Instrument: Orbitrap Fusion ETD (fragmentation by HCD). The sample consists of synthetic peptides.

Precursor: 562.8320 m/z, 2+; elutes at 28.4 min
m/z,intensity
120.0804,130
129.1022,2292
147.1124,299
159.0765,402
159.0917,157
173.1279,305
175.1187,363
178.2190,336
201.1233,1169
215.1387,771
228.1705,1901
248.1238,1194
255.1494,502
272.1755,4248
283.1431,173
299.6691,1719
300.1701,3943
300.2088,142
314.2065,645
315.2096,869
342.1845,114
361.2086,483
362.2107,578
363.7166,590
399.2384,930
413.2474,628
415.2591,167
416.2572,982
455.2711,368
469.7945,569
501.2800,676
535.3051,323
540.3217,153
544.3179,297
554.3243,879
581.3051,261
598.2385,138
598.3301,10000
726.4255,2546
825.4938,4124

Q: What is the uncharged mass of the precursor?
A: The calculation (m/z − 1.00728) × 2 returns 1123.649 Da.

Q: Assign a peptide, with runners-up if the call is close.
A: {"WIVKPPASAR": "99%"}

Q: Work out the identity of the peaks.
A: {"175.1187": "y(1)", "501.2800": "y(5)", "598.3301": "y(6)", "299.6691": "y(6)²⁺", "726.4255": "y(7)", "363.7166": "y(7)²⁺", "825.4938": "y(8)", "413.2474": "y(8)²⁺", "469.7945": "y(9)²⁺", "300.1701": "b(2)", "399.2384": "b(3)", "581.3051": "y(6)-NH3", "272.1755": "a(2)", "554.3243": "precursor-NH3²⁺", "159.0765": "int(AS)", "228.1705": "int(VK)", "159.0917": "imm. W"}

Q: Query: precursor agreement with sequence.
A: That is an error of -0.7 ppm, since the calculated m/z is 562.8324.

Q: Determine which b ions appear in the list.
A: b2 and b3.